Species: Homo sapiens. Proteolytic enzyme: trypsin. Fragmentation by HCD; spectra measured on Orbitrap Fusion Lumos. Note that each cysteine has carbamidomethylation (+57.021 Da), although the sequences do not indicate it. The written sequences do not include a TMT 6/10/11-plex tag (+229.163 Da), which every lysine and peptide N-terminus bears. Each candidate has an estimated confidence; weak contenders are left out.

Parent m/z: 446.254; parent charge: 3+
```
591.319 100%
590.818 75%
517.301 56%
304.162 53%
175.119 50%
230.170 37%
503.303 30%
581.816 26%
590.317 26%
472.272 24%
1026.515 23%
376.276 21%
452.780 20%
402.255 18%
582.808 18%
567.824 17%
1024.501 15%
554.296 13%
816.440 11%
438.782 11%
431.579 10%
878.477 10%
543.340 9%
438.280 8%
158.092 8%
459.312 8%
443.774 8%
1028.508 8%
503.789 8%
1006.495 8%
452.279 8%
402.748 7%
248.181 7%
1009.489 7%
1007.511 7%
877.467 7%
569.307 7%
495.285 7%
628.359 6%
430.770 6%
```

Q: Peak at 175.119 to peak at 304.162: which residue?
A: Peak-to-peak difference 129.043; matches glutamate (E), residue mass 129.043.

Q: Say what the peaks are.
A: {"y1": 175.12, "y2": 304.16, "b3 2+": 402.26, "b4 2+": 452.78, "b5 2+": 517.30, "b6 2+": 581.82, "y1-NH3": 158.09, "b4-H2O 2+": 443.77, "intact tag": 230.17}

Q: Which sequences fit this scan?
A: TDKTEER - good, 90%